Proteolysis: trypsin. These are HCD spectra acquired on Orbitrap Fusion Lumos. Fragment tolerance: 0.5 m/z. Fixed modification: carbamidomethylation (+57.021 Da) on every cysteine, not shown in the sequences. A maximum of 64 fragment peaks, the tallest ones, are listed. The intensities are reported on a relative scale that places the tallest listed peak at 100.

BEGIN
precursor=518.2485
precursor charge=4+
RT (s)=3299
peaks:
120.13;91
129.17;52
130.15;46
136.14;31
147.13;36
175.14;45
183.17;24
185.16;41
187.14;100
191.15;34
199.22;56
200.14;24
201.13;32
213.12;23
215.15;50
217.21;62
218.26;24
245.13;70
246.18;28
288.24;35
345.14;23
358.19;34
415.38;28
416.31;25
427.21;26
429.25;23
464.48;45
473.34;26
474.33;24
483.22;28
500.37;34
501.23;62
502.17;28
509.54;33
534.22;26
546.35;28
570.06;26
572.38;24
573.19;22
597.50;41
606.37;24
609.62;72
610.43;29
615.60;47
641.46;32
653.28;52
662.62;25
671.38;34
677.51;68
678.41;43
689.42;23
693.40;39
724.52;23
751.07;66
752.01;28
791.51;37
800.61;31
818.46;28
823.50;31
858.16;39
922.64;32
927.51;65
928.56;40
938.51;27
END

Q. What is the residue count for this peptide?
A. 16 amino acid residues.

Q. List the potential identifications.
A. ILEDVFCHEPHFEELR [confident]

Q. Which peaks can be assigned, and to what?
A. Imm-F = 120.13, y(10)++ = 677.51, y(11)++ = 751.07, y(7) = 927.51, y(11)+++ = 501.23, a(2) = 199.22, y(15)+++ = 653.28, y(14)+++ = 615.60, y(1) = 175.14, y(9)++ = 597.50, y(7) 13C = 928.56, y(5) = 693.40, y(13)++ = 858.16, y(2) = 288.24, y(14)++ = 922.64, y(12)++ = 800.61, y(4) = 546.35, b(13)-H2O++ = 818.46, y(12)+++ = 534.22, b(9)++ or y(13)+++ = 572.38, b(11)++ or a(6) = 689.42

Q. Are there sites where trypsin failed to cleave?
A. Zero.

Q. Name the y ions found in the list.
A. y1, y2, y4, y5, y7, y9, y10, y11, y12, y13, y14 and y15.

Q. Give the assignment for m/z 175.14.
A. Identity of m/z 175.14: y(1) - the last residue (R), charge 1+.

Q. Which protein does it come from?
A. Dystonin-like (A0A913WYD5), residues 4186 to 4201.